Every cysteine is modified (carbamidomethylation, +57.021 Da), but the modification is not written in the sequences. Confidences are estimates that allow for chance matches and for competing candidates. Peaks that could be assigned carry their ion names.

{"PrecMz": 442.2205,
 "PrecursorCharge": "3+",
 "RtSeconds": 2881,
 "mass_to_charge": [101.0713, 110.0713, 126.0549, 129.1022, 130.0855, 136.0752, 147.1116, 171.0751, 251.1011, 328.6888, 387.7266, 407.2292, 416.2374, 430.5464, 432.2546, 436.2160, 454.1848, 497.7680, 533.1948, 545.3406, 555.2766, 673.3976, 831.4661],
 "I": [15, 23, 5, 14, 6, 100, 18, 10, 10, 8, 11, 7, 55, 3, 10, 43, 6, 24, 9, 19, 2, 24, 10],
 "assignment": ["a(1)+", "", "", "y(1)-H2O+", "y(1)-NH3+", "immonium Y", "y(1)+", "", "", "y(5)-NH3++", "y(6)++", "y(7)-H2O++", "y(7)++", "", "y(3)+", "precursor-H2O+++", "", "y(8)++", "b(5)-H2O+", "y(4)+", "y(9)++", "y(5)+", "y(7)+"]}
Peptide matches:
- QSDYGTQLREK | 99%
Modified residues: none | Formula: C55H89N17O21 | Calculated mass: 1323.6419 Da | Precursor error: -1.7 ppm | Organism: Pseudomonas putida | Precursor neutral mass: 1323.640 Da | Order taken from the database: Q1-S2, R9-E10

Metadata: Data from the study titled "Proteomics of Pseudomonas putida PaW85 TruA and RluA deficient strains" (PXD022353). The sample under study is from Pseudomonas putida KT2440. The sample: strain: PaW85 (KT2440 isogenic); material: whole cells; genotype: rluA deletion; medium: M9 glucose + casamino acids; time: mid-log phase. Protein cleavage by trypsin. Instrument used: LTQ Orbitrap XL.